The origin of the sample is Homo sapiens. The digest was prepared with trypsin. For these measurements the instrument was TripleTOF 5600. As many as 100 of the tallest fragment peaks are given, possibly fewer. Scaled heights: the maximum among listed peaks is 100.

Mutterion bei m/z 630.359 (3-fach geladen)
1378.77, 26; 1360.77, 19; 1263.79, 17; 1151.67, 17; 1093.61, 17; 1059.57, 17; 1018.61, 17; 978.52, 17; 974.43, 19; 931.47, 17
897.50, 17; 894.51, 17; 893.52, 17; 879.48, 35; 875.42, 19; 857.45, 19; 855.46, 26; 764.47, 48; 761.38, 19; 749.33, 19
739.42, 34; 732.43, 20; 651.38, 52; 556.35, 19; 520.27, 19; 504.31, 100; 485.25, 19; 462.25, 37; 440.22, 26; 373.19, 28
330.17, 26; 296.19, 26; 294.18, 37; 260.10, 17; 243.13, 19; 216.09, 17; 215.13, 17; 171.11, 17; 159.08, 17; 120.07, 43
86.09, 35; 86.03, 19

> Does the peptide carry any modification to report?
No, there is none to report.

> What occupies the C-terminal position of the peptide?
The residue is lysine (K).

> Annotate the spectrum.
y2 +FK (294.18) | y4 +PI (504.31) | y5 +F (651.38) | y6 +I (764.47) | y7 +E (893.52) | y9 +TV (1093.61) | y12 +DLG (1378.77) | b2 +AV (171.11) | b8 (739.42) | b10 +GT (897.50) | y12-H2O (1360.77) | b10-H2O (879.48) | TVE internal (330.17)

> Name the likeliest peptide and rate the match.
AVAGVIDLGTVEIFPIFK
How sure: firm

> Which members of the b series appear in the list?
b2, b8 and b10.

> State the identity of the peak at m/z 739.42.
That peak, m/z 739.42, is b8: the first 8 residues (AVAGVIDL), charge 1+.

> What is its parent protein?
Microtubule-actin cross-linking factor 1, isoforms 1/2/3/4/5 (MACF1, Q9UPN3), residues 1547 to 1564.